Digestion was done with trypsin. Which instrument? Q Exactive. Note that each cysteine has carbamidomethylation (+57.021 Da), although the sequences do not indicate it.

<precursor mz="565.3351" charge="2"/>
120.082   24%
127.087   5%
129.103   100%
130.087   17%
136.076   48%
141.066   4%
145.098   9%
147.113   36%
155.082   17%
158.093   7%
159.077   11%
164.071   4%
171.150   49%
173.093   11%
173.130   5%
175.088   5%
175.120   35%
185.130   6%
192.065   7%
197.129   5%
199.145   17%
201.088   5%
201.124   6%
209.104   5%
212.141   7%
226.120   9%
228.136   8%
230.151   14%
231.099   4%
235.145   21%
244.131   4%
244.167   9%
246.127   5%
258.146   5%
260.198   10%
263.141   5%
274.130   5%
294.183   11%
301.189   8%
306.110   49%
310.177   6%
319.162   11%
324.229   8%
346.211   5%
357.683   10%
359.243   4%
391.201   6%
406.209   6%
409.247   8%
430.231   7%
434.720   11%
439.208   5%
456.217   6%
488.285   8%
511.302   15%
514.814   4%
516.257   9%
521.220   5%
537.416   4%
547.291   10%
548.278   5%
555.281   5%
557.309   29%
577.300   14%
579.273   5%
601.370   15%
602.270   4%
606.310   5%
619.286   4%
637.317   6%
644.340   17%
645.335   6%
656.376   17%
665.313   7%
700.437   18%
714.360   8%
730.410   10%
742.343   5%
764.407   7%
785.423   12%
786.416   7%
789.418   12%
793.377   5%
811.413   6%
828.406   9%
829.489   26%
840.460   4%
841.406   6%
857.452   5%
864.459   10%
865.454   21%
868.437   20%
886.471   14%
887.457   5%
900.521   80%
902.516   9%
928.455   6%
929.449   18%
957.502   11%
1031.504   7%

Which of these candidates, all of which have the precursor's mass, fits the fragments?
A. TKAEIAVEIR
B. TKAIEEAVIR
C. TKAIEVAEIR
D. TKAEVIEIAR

D
Looking at matched b and y ions, we get 9 for A, 7 for B, 8 for C and 11 for D.

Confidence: very high, 99%
Annotated peaks: {"y1-NH3": 158.093, "y1": 175.120, "b2-H2O": 212.141, "b2": 230.151, "b3": 301.189, "y3": 359.243, "b4": 430.231, "y4": 488.285, "y9^2": 514.814, "y5": 601.370, "y6": 700.437, "y7": 829.489, "y8": 900.521}